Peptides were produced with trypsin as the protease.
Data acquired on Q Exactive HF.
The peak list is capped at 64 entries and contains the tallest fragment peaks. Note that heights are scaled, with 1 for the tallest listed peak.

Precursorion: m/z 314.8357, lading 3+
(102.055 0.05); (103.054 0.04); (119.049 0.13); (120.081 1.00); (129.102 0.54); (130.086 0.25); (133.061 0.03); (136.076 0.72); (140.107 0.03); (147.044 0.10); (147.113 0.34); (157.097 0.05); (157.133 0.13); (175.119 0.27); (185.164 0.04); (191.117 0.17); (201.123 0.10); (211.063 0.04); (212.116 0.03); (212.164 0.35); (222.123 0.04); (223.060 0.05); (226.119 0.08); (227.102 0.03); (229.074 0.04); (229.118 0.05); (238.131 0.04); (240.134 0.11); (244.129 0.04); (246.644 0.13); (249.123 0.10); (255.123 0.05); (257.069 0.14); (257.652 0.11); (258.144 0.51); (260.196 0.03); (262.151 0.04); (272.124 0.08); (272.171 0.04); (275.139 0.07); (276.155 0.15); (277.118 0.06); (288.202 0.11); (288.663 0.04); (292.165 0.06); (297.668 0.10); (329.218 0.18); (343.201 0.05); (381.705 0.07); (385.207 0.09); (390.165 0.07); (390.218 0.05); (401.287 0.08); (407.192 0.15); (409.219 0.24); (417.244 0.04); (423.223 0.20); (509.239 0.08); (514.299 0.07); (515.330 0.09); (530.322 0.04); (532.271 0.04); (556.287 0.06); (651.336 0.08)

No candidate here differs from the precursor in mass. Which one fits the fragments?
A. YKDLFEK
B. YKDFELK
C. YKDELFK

Best fit: A
In terms of matched b and y ions, the counts are 8 for A, 6 for B and 5 for C.

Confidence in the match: secure
Matched peaks: y1+ (147.113); y2+ (276.155); y3+ (423.223); y3++ (212.116); y5+ (651.336); y6++ (390.218); b2+ (292.165); b3+ (407.192); y1-H2O+ (129.102); y1-NH3+ (130.086); y2-H2O+ (258.144); y6-NH3++ (381.705); b2-NH3+ (275.139); b3-NH3+ (390.165); internal DL-CO (201.123); internal DL (229.118); internal KD (244.129); internal FE-CO (249.123); internal FE (277.118); immonium E (102.055); immonium F (120.081); immonium Y (136.076)